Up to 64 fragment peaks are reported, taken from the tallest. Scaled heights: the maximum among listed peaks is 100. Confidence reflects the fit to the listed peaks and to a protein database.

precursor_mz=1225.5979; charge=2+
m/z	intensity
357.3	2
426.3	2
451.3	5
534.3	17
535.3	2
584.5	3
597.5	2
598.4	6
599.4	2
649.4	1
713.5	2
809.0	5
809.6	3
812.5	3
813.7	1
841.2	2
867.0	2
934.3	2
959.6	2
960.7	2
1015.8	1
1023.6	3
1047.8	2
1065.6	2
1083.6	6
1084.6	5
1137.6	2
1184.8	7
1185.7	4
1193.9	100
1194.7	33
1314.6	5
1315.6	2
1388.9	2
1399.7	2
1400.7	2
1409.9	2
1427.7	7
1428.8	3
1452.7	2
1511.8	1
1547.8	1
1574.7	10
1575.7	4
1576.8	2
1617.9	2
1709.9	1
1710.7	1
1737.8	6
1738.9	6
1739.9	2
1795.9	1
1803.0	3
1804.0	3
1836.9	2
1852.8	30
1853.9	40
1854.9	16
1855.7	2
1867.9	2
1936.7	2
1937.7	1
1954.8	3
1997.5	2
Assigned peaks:
- 451.3: y1
- 598.4: y2
- 713.5: y3
- 1023.6: y5
- 841.2: y10²⁺
- 584.5: b6
- 1314.6: b12
- 1427.7: b13
- 1574.7: b14
- 1737.8: b15
- 1852.8: b16
- 599.4: y2 iso1
- 1315.6: b12 iso1
- 1428.8: b13 iso1
- 1575.7: b14 iso1
- 1738.9: b15 iso1
- 1853.9: b16 iso1
First choice: [Acetyl]-ASGVQVADEVC[Carbamidomethyl]RIFYDM[Oxidation]K[iTRAQ8plex] [very high, 99%]
Chemical formula: C99[13C]7H168N27[15N]O34S2; Calculated monoisotopic mass: 2449.1924 Da; Mass error: -4.6 ppm; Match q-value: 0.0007

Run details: Taxon: Rattus rattus. Rat INS-1E insulinoma cells were treated with palmitate or thapsigargin over a time course (0, 4, 16, 24 h) in biological duplicate, each set labelled with iTRAQ 8-plex. The study maps the beta-cell proteome response to lipotoxicity and ER stress. The sample: material: INS-1E insulinoma cells; strain: INS-1E. The proteins had been digested by trypsin. Instrument: LTQ Orbitrap Velos, CID. Fragment tolerance: 0.5 m/z.